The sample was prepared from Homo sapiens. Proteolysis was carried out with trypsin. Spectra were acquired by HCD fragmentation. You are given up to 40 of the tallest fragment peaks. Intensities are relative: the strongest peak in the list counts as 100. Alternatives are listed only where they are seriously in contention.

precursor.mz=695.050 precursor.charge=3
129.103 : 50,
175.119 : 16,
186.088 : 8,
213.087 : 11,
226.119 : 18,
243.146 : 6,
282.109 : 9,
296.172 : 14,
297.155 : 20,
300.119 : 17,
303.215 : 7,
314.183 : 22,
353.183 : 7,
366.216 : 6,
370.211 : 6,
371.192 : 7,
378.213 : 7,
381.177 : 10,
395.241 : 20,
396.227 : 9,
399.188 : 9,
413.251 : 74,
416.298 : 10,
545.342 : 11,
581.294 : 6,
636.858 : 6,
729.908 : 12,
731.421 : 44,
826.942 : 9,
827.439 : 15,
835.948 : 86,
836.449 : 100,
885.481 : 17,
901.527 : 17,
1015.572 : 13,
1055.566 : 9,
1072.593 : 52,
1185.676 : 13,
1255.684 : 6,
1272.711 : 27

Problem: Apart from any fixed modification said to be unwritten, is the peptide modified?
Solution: No modification to report.

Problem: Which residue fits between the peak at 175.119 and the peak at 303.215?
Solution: The step is 128.096; lysine (K) has residue mass 128.095 and matches it.

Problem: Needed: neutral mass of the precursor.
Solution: Subtract 1.00728 from the m/z and multiply the result by 3: 2082.128 Da.

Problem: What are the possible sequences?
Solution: ANKVPDSVSLGNGIWELKR (secure, 99%)

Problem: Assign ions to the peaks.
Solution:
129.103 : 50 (unknown),
175.119 : 16 (y1),
186.088 : 8 (b2),
213.087 : 11 (PD internal),
226.119 : 18 (unknown),
243.146 : 6 (NK internal),
282.109 : 9 (PDS-18 internal),
296.172 : 14 (b3-18),
297.155 : 20 (b3-17),
300.119 : 17 (PDS internal),
303.215 : 7 (y2),
314.183 : 22 (b3),
353.183 : 7 (unknown),
366.216 : 6 (y5^2),
370.211 : 6 (unknown),
371.192 : 7 (unknown),
378.213 : 7 (unknown),
381.177 : 10 (unknown),
395.241 : 20 (b4-18),
396.227 : 9 (b4-17),
399.188 : 9 (VPDS internal),
413.251 : 74 (b4),
416.298 : 10 (y3),
545.342 : 11 (y4),
581.294 : 6 (unknown),
636.858 : 6 (y11^2),
729.908 : 12 (y13^2),
731.421 : 44 (y5),
826.942 : 9 (y15-18^2),
827.439 : 15 (y15-17^2),
835.948 : 86 (y15^2),
836.449 : 100 (y15^2 isotope),
885.481 : 17 (y16^2),
901.527 : 17 (y7),
1015.572 : 13 (y8),
1055.566 : 9 (y9-17),
1072.593 : 52 (y9),
1185.676 : 13 (y10),
1255.684 : 6 (y11-17),
1272.711 : 27 (y11)